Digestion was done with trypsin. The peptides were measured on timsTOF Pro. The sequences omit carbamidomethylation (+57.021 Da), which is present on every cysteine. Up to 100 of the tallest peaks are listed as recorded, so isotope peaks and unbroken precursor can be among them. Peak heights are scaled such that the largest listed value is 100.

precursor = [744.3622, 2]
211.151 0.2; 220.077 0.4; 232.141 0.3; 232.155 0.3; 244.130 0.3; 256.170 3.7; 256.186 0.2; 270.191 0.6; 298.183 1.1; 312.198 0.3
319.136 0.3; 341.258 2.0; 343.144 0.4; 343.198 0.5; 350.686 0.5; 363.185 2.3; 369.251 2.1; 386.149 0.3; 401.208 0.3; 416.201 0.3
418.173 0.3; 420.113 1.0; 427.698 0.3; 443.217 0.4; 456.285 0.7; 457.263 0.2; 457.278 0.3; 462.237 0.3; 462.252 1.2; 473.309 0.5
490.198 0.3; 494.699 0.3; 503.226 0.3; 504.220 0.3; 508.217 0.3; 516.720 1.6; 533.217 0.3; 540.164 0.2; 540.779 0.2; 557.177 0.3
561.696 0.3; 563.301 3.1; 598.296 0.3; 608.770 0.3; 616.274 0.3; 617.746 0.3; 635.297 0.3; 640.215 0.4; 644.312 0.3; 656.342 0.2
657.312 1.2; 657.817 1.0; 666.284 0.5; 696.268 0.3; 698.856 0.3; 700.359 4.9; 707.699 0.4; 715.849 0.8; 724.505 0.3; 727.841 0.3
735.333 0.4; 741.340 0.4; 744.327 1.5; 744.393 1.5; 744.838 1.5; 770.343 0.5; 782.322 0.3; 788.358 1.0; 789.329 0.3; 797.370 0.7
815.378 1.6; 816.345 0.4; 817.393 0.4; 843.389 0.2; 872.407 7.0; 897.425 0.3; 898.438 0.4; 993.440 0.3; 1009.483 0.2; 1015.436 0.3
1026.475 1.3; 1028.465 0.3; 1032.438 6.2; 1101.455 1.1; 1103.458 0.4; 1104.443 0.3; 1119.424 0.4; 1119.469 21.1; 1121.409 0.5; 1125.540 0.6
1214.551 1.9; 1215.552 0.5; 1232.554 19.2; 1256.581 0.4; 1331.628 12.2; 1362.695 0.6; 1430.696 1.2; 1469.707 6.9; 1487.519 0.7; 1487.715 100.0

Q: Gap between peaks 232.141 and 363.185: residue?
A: The residue mass of methionine (M) is 131.040, which matches the gap of 131.044.

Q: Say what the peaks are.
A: 232.141 [y2+], 256.170 [b3+], 341.258 [a4+], 363.185 [y3+], 369.251 [b4+], 427.698 [y8-H2O++], 456.285 [b5+], 462.252 [y4+], 508.217 [y9-NH3++], 516.720 [y9++], 563.301 [y5+], 598.296 [b6-H2O+], 657.312 [b13++], 657.817 [b13++ isotope], 700.359 [y6+], 715.849 [y13++], 770.343 [b8-H2O+], 788.358 [b8+], 797.370 [y7-H2O+], 815.378 [y7+], 872.407 [y8+], 1026.475 [b10+], 1032.438 [y9+], 1101.455 [y10-H2O+], 1119.469 [y10+], 1125.540 [b11+], 1214.551 [y11-H2O+], 1215.552 [y11-H2O+ isotope], 1232.554 [y11+], 1256.581 [b12+], 1331.628 [y12+], 1430.696 [y13+], 1487.715 [p+]

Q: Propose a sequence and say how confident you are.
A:
- GVVISCGDHTVMGR (0.99)

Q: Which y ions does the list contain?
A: y2, y3, y4, y5, y6, y7, y8, y9, y10, y11, y12 and y13.